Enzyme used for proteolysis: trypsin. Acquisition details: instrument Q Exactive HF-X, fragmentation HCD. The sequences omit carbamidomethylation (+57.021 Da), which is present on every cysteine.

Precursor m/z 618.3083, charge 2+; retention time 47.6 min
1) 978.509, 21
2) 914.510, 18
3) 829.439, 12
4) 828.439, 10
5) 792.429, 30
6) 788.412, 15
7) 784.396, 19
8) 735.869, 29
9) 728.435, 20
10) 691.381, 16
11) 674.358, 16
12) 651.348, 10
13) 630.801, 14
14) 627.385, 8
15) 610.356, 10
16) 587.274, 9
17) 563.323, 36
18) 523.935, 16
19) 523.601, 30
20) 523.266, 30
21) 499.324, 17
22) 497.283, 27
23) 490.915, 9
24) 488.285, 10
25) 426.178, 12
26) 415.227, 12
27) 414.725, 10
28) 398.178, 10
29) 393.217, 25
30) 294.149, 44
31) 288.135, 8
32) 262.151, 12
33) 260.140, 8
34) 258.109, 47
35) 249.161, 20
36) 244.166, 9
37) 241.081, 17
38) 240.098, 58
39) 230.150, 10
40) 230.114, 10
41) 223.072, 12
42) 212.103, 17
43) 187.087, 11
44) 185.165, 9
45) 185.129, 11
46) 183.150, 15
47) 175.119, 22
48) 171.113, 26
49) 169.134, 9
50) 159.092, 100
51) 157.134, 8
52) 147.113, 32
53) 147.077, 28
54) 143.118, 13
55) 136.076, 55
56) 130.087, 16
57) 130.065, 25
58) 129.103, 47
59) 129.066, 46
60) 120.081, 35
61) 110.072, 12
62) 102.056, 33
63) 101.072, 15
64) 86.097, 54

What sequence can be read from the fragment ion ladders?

For precursor m/z 618.3083 and charge 2+: neutral mass 1234.602 Da.

We read the y series from the C-terminus, starting from water plus a proton (19.018):
y1 147.113: +128.095 = K
y2 294.149: +147.036 = M(+15.99)
y3 393.217: +99.068 = V
y5 563.323: +170.106 = tentatively A + V, or G + L/I, order unknown
y6 691.381: +128.058 = Q
y7 792.429: +101.048 = T
y8 978.509: +186.080 = W
Subtracting the last y ion from MH+: 257.10 = tentatively A + W, or C(+57.02) + P, or E + Q, order unknown

These singly charged ions give only part of the sequence: <gap 257.10>WTQ<gap 170.106>VM(ox)K.

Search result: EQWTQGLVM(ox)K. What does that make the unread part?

257.10 Da is EQ, whose residues add up to 257.101.
170.106 Da is GL, whose residues add up to 170.106.
Its calculated mass is 1234.602 Da, and the precursor gives 1234.602.

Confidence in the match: high
Labelled peaks:
147.11 y(1)+
294.15 y(2)+
393.22 y(3)+
563.32 y(5)+
691.38 y(6)+
792.43 y(7)+
978.51 y(8)+
258.11 b(2)+
129.10 y(1)-H2O+
130.09 y(1)-NH3+
230.15 y(2)-CH4SO+
499.32 y(5)-CH4SO+
627.39 y(6)-CH4SO+
674.36 y(6)-NH3+
728.44 y(7)-CH4SO+
914.51 y(8)-CH4SO+
240.10 b(2)-H2O+
241.08 b(2)-NH3+
426.18 b(3)-H2O+
102.06 a(1)+
230.11 a(2)+
143.12 int(GL-CO)
171.11 int(GL)
260.14 int(WT-CO)
288.14 int(WT)
86.10 imm(L/I)
101.07 imm(Q)
159.09 imm(W)